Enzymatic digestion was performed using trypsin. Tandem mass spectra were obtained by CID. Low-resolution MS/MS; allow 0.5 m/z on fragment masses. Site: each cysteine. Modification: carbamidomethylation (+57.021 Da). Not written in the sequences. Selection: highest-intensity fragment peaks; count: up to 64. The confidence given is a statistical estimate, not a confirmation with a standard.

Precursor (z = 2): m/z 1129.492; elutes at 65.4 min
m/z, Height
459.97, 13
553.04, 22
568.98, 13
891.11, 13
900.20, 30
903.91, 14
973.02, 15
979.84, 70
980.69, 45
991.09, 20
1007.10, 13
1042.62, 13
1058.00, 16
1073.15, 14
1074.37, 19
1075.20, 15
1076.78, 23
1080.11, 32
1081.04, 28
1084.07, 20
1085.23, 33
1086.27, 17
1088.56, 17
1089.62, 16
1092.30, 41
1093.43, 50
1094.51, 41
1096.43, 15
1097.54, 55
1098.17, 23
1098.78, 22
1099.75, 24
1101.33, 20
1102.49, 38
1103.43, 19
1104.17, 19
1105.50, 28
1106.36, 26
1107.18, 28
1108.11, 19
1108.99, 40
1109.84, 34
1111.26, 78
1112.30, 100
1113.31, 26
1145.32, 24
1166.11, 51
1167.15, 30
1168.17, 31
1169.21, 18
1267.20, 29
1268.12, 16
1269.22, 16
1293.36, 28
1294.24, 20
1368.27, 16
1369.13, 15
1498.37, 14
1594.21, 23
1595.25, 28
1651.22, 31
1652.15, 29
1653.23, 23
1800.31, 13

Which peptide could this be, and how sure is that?
IWCFGPETTGPNM(+15.99)VVDMCK
Estimated confidence: fairly confident, 85%
Lower-ranked matches: IWCFGPETTGPNMVVDM(+15.99)CK, doubtful, 15%

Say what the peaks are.
553.04 y4, 1108.99 y9, 1166.11 y10, 1267.20 y11, 1368.27 y12, 1594.21 y14, 1651.22 y15, 979.84 y17++, 459.97 b3, 991.09 b8, 1092.30 b9, 973.02 b8-H2O, 1109.84 y9 isotope, 1167.15 y10 isotope, 1268.12 y11 isotope, 1369.13 y12 isotope, 1595.25 y14 isotope, 1652.15 y15 isotope

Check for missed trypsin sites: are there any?
Zero.